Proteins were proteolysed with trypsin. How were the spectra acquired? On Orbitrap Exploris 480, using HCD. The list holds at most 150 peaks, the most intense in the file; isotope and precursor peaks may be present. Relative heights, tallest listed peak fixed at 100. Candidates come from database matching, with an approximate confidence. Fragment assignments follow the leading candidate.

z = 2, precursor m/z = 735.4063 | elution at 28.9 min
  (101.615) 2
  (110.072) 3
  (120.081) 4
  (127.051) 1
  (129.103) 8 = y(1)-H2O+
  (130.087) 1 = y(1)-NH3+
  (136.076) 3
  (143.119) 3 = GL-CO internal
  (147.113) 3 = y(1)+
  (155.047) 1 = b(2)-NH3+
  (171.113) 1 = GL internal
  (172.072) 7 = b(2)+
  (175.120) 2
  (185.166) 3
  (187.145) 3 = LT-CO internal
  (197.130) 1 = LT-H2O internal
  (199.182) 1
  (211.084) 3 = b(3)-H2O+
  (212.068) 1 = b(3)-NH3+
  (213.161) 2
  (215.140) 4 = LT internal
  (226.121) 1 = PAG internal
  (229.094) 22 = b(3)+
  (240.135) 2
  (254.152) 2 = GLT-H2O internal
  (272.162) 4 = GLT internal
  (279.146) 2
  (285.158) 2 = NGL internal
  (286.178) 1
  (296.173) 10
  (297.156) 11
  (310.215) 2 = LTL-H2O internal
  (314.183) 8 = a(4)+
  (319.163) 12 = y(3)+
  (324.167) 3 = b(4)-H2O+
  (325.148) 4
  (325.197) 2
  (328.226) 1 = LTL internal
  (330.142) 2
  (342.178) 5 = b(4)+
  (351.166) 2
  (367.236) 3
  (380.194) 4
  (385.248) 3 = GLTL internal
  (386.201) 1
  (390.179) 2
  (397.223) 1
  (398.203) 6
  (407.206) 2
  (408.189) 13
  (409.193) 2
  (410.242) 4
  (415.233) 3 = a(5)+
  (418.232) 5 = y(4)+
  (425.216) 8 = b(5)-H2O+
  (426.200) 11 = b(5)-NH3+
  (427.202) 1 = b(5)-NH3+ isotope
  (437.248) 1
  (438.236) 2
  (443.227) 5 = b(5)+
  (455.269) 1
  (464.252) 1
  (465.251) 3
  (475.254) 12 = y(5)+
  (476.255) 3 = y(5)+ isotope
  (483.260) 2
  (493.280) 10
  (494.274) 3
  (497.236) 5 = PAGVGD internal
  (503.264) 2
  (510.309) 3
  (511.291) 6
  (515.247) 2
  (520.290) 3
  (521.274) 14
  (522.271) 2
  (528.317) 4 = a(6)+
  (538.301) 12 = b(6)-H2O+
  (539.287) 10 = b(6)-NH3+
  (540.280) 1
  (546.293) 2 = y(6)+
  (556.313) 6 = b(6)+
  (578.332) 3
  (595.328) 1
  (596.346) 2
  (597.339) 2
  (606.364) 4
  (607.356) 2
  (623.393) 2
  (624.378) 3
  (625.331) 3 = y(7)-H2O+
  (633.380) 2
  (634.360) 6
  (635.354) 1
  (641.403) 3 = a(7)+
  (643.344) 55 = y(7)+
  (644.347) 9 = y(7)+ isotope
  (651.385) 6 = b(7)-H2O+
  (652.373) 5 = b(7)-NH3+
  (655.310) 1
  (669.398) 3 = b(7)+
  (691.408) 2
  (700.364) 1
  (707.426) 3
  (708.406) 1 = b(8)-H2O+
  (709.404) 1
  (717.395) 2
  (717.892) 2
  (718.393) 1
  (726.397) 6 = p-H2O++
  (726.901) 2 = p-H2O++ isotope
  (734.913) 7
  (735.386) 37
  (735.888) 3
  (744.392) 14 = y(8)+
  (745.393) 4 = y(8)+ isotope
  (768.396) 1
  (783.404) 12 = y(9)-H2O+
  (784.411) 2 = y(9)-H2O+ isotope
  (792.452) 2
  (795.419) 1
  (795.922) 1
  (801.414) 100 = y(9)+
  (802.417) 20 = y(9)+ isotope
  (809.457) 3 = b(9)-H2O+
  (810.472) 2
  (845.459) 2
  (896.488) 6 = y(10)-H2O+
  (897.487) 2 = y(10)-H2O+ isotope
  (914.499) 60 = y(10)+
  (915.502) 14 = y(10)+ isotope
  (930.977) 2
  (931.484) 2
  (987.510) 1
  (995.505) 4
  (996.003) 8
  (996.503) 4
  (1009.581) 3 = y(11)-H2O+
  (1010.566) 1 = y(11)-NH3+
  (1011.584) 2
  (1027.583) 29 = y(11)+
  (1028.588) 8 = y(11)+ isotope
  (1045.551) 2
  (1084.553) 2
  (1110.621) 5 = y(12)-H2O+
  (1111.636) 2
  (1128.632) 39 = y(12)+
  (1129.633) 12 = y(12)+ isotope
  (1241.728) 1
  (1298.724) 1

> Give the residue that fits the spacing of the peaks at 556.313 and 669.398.
Measured gap 113.085 versus residue mass 113.084: a match to leucine or isoleucine (L/I).

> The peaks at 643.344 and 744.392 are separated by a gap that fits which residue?
Observed 101.048, residue mass 101.048, matched to threonine (T).

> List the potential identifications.
GNGLTLLGTPAGVGDK [99%]

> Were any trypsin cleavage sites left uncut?
Count: 0.